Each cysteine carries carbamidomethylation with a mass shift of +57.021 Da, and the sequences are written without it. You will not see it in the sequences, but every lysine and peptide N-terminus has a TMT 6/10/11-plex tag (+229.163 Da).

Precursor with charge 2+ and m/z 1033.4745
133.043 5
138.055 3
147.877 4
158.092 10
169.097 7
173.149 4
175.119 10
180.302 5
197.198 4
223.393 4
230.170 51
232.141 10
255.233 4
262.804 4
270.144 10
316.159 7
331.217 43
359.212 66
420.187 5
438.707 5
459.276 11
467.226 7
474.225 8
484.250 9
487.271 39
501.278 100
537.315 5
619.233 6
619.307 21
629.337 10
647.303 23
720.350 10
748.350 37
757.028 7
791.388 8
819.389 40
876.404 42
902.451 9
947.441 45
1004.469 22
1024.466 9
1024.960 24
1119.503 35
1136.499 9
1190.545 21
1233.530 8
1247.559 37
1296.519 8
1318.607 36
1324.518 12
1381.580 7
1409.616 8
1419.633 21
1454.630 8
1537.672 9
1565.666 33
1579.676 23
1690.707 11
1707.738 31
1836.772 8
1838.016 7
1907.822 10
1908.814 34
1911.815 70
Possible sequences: {"EQCTAGAGCCLQPATGR": "99%"}
Modifications: only the fixed ones | Chemical formula: C78[13C]4H137N26[15N]O29S3 | Calculated monoisotopic mass: 2064.9342 Da | Error: +0.1 ppm | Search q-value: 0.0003 | From protein: Tenascin (TNC, P24821) | Residues: 138-154 | Residues whose order the peaks leave open: P13-T15
Explained peaks:
133.043  imm(C(cam))
158.092  y1-NH3
169.097  int(PA)
175.119  y1
230.170  intact tag
232.141  y2
270.144  int(PAT)
316.159  y3-NH3
331.217  a1
359.212  b1
459.276  a2
484.250  y5-NH3
487.271  b2
501.278  y5
619.307  a3
629.337  y6
647.303  b3
720.350  a4
748.350  b4
791.388  a5
819.389  b5
876.404  b6
902.451  y8
947.441  b7
1004.469  b8
1024.466  precursor-H2O^2
1024.960  precursor-NH3^2
1119.503  y10
1190.545  y11
1247.559  y12
1318.607  y13
1324.518  b10
1419.633  y14
1537.672  a12
1565.666  b12
1579.676  y15
1690.707  y16-NH3
1707.738  y16

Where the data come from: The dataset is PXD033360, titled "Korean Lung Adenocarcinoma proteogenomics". Sample: Homo sapiens. Experimental condition: material: lung tissue; clinical group: never-smoker lung adenocarcinoma without EGFR or ALK alteration; extract: tryptic peptides, high-pH reversed-phase fraction, global proteome; fraction: 15. Digest: trypsin. MS/MS on Q Exactive, fragmentation by HCD.